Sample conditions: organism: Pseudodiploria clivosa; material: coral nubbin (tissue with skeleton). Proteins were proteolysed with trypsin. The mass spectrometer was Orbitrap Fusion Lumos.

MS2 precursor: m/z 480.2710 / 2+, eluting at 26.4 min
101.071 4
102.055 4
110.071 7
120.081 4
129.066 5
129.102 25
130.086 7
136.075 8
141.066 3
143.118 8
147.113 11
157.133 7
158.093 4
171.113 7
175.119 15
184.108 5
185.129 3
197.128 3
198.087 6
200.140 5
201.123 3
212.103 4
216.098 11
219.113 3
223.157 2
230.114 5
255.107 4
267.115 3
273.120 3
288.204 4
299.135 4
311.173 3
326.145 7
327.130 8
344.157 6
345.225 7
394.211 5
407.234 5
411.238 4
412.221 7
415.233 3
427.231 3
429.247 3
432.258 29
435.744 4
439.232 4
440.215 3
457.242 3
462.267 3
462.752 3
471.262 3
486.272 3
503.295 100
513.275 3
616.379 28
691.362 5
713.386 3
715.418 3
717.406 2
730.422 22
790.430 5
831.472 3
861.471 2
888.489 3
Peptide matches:
1) AGTNIASGLR [good]
Chemical formula: C39H70N14O14
Monoisotopic mass: 958.5196 Da
Mass error: +8.2 ppm
Matched intensity: 70%
Neutral mass: 958.527 Da
Order not fixed by the main ion series: none
Fragment matches:
a2	101.071
b2	129.066
internal GL-CO	143.118
internal IA-CO	157.133
y1-NH3	158.093
internal GL	171.113
y1	175.119
internal IA	185.129
internal TN-H2O	198.087
b3-H2O	212.103
internal TN	216.098
b3	230.114
internal GTN-H2O	255.107
internal GTN	273.120
y2	288.204
b4-H2O	326.145
b4-NH3	327.130
b4	344.157
y3	345.225
y8-H2O^2	407.234
y4-NH3	415.233
a5	429.247
y4	432.258
y9-H2O^2	435.744
b5-H2O	439.232
b5-NH3	440.215
b5	457.242
parent-H2O^2	471.262
y5-NH3	486.272
y5	503.295
y6	616.379
y7	730.422
y8	831.472
y9	888.489